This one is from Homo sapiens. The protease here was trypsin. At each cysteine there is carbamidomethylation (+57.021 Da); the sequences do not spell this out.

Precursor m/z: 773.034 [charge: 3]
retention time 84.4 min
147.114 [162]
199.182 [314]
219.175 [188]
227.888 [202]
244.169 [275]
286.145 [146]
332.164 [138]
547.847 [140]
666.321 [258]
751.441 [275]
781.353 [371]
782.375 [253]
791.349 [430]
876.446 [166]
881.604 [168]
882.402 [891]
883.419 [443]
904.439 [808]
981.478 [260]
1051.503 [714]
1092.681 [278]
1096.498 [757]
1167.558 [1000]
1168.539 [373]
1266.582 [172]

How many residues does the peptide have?
Residues: 20.

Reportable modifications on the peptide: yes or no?
Yes, specifically oxidation on M3.

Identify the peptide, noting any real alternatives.
ALM(ox)LCEGLFVADVTDFEGWK [confident, 99%]

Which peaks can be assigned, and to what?
882.40: y7; 904.44: b8; 1096.50: y9; 1051.50: b9; 791.35: b7; 781.35: y6; 981.48: y8; 666.32: y5; 1266.58: y11; 147.11: y1; 332.16: b3

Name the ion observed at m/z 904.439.
That peak, m/z 904.439, is b8: the first 8 residues (ALMLCEGL), charge 1+.

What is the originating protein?
Galectin-3-binding protein (LGALS3BP, Q08380), residues 522 to 541.

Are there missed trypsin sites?
It has none.